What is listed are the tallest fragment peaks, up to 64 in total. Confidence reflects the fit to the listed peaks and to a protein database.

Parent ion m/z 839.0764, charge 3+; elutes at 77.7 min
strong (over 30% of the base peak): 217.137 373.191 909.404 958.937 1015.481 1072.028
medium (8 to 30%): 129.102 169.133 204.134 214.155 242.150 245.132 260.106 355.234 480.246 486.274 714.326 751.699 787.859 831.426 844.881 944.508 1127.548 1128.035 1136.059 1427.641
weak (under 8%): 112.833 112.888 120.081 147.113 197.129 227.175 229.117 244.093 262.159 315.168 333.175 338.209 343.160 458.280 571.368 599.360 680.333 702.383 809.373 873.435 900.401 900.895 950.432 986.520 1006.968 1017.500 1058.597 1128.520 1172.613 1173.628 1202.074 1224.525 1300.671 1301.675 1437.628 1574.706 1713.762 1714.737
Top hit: LMQLIVENFPSYRDEAEFEGK - almost certain
Modified residues: none | Elemental formula: C113H171N27O36S | Theoretical neutral mass: 2514.2101 Da | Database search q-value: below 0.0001 | Source protein: Queuosine 5'-phosphate N-glycosylase/hydrolase (QNG1, G3X8U3) | Precursor neutral mass: 2514.207 Da | Order not fixed by the main ion series: L1-M2, P10-D14, A16-E17
Annotation:
mz,ion
147.113,y1
204.134,y2
333.175,y3
480.246,y4
680.333,y6
809.373,y7
1427.641,y12
714.326,y12++
1574.706,y13
787.859,y13++
844.881,y14++
909.404,y15++
958.937,y16++
1015.481,y17++
1072.028,y18++
1136.059,y19++
245.132,b2
373.191,b3
486.274,b4
599.360,b5
129.102,y1-H2O
315.168,y3-H2O
900.401,y15-H2O++
900.895,y15-NH3++
950.432,y16-NH3++
1006.968,y17-NH3++
1127.548,y19-NH3++
217.137,a2
458.280,a4
571.368,a5
214.155,int. QL-CO
227.175,int. LI
229.117,int. VE
242.150,int. QL
244.093,int. EN
260.106,int. MQ
343.160,int. VEN
355.234,int. QLI
120.081,imm. F

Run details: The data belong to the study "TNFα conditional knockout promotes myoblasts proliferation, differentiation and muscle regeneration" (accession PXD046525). Sample: Mus musculus. The sample: material: primary myoblasts; genotype: floxed control (Tnf flox); time: 2 days differentiation; extract: cytoplasmic protein fraction. The proteins had been digested by trypsin. Acquisition: HCD on Orbitrap Exploris 480.